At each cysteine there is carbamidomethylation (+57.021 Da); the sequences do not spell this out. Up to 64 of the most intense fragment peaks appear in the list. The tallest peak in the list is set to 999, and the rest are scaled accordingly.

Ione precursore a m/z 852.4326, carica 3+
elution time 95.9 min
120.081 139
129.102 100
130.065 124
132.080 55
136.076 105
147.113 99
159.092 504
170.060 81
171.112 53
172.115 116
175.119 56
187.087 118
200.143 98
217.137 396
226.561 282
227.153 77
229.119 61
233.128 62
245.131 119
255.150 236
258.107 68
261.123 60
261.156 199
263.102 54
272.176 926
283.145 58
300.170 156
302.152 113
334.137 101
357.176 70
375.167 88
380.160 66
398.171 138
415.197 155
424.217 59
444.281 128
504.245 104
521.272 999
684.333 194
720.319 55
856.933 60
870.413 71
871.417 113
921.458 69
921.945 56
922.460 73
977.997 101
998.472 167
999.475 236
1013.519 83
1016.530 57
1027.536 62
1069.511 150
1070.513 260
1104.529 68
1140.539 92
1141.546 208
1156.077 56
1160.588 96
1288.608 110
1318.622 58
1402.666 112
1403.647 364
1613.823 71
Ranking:
1. MLGAEVIEVTEQIEHNGNFPTVK [very likely]
Molecular formula: C112H179N29O37S | Mass error: +0.9 ppm | Bond coverage: 9 of 22 | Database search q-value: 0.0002 | Neutral mass: 2554.276 Da
Labelled peaks: 147.113 y1; 444.281 y4; 1013.519 y9; 856.933 y15 2+; 921.458 y16 2+; 977.997 y17 2+; 1027.536 y18 2+; 1156.077 y21 2+; 245.131 b2; 302.152 b3; 129.102 y1-H2O; 217.137 a2; 120.081 immonium F
Apparently also in the isolation window: WIDFAAGAWYPYNK, 2+, precursor 851.41. Ions: 261.156 y2; 300.170 b2; 415.197 b3; 424.217 y3; 521.272 y4; 684.333 y5; 870.413 y6; 998.472 y8; 1069.511 y9

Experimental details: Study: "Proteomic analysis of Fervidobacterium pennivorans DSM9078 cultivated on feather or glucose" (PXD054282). The sample was sourced from Fervidobacterium pennivorans DSM 9078. The sample: strain: DSM 9078; genome: CP003260. Enzymatic digestion was performed using trypsin. MS/MS acquired on Orbitrap Exploris 480.